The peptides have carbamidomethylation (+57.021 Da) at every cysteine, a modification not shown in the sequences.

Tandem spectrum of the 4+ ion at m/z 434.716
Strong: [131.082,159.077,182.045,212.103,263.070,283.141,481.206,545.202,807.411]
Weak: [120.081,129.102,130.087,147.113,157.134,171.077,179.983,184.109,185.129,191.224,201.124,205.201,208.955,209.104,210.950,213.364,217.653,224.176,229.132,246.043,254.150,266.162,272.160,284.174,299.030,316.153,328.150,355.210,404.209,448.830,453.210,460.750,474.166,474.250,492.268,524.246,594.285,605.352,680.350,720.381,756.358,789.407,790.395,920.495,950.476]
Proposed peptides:
1. DM[Oxidation]PNALSALSDLHAHK	confident, 99%
PTMs: oxidation on M2
Calculated monoisotopic mass: 1734.8359 Da
Species: Homo sapiens
Stretches of unproven order: D1-M2, P3-N4, L6-A8
Interpreted peaks: 545.20 -> b5, 807.41 -> y7, 283.14 -> PNA internal, 131.08 -> SA-CO internal, 159.08 -> SA internal, 263.07 -> b2, 212.10 -> PN internal, 481.21 -> b5-CH4SO, 474.17 -> b4, 920.50 -> y8, 284.17 -> y2, 605.35 -> y5, 157.13 -> AL-CO internal, 720.38 -> y6, 147.11 -> y1, 492.27 -> y4, 355.21 -> y3, 266.16 -> y2-H2O, 129.10 -> y1-H2O, 272.16 -> ALS internal, 130.09 -> y1-NH3, 453.21 -> SDLH internal, 209.10 -> HA internal, 201.12 -> LS internal, 460.75 -> y8(2+), 184.11 -> PN-CO internal, 185.13 -> AL internal, 316.15 -> LSD internal, 404.21 -> y7(2+), 789.41 -> y7-H2O, 254.15 -> ALS-H2O internal, 594.29 -> b6-CH4SO, 680.35 -> y13-NH3(2+)

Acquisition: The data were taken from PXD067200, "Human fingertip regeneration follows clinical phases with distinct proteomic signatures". The biological material was derived from Homo sapiens. Sample details: material: wound fluid; clinical group: fingertip amputation wound; treatment: silicone finger cap. The digesting enzyme was trypsin. Instrument: Q Exactive HF.